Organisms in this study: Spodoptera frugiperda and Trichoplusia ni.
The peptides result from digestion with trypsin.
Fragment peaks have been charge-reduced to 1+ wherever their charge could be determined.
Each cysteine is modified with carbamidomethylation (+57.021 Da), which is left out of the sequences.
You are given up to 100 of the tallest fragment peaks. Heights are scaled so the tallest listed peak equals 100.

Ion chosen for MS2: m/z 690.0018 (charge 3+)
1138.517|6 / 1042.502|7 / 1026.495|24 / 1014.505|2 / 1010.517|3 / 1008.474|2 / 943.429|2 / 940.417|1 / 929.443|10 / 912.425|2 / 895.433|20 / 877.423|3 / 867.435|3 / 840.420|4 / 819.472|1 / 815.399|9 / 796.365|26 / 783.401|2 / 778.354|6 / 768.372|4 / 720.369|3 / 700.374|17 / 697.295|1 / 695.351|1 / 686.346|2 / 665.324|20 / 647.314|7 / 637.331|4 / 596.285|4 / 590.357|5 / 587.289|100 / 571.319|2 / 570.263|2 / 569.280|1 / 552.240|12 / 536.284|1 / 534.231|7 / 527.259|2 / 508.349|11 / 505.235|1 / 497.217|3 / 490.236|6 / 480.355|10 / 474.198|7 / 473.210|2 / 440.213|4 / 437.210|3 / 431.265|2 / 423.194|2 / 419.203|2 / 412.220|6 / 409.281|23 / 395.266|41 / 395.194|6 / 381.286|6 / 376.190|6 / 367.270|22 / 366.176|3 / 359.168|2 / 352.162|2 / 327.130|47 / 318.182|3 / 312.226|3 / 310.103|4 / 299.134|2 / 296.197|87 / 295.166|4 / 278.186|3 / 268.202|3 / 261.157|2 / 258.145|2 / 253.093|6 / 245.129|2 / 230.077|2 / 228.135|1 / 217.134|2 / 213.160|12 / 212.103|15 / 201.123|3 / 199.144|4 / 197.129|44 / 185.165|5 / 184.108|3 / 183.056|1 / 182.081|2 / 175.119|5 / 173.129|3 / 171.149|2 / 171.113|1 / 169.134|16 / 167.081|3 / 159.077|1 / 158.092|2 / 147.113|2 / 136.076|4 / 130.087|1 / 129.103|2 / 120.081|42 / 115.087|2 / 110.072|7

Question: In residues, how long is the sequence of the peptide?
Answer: Peptide length = 19 residues.

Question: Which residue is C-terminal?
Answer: It is arginine (R).

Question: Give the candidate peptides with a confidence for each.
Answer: EAVHDLMVFPNDIPNSGGR (confident)

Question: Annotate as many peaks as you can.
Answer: 175.119 is y1 | 376.190 is y4 | 490.236 is y5 | 587.289 is y6 | 700.374 is y7 | 815.399 is y8 | 929.443 is y9 | 1026.495 is y10 | 437.210 is b4 | 552.240 is b5 | 665.324 is b6 | 796.365 is b7 | 895.433 is b8 | 1042.502 is b9 | 158.092 is y1-17 | 359.168 is y4-17 | 473.210 is y5-17 | 569.280 is y6-18 | 570.263 is y6-17 | 505.235 is y10-17^2 | 419.203 is b4-18 | 534.231 is b5-18 | 647.314 is b6-18 | 778.354 is b7-18 | 877.423 is b8-18 | 637.331 is a6 | 768.372 is a7 | 867.435 is a8 | 1014.505 is a9 | 171.113 is internal AV | 184.108 is internal PN-28 | 212.103 is internal PN | 230.077 is internal ND | 245.129 is internal LM | 253.093 is internal HD | 299.134 is internal PNS | 327.130 is internal PND | 352.162 is internal VHD | 366.176 is internal HDL | 412.220 is internal IPNS | 440.213 is internal PNDI | 474.198 is internal FPND | 497.217 is internal HDLM | 110.072 is immonium H | 120.081 is immonium F